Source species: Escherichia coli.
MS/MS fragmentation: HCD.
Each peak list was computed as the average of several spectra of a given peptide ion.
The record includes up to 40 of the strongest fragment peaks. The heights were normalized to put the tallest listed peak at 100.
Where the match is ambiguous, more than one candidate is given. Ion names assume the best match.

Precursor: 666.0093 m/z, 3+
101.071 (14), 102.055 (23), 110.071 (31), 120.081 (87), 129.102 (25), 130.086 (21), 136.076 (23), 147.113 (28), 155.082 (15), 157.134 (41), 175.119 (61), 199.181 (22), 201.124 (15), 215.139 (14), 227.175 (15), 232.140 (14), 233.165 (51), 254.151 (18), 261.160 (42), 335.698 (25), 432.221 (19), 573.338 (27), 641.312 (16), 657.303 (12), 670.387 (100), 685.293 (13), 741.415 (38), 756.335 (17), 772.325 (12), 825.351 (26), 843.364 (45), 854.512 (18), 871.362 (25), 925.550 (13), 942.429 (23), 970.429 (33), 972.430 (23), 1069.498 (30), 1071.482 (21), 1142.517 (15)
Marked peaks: y1 +R at 175.119 | y5 at 573.338 | y6 +P at 670.387 | y6++ at 335.698 | y7 +A at 741.415 | y8 +I at 854.512 | y9 +A at 925.550 | b6 at 685.293 | b7 +S at 772.325 | b8 +A at 843.364 | b9 +V at 942.429 | b10 +E at 1071.482 | b11 +A at 1142.517 | b8-H2O at 825.351 | a2 at 201.124 | a6 at 657.303 | int(PG) at 155.082 | int(PGV) at 254.151 | imm E at 102.055 | imm H at 110.071 | imm F at 120.081
Interpretation: LDHDGFSAVEAIAPGVIER, almost certain
Mods: none | Intensity explained: 57% | Organism: Escherichia coli